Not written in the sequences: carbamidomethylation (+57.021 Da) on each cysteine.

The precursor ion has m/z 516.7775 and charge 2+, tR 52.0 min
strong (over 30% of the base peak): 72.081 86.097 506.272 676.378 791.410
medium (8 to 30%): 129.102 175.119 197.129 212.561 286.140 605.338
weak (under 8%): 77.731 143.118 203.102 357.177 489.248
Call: AGLDAVPAYR [high]
Formula: C46H73N13O14
Calculated monoisotopic mass: 1031.5400 Da
Mass error: +0.4 ppm
Bond coverage: 5 of 9
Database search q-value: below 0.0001
Residues whose order the peaks leave open: A1-L3, P7-Y9
Peak labels:
175.119,y1
506.272,y4
605.338,y5
676.378,y6
791.410,y7
357.177,b4
489.248,y4-NH3
197.129,VP internal
286.140,GLD internal
72.081,imm(V)
86.097,imm(L/I)

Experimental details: In terms of species, the sample is from Microbacterium sp. Experimental condition: strain: Viu2A. Peptides were produced with trypsin as the protease. The peptides were measured on Q Exactive HF.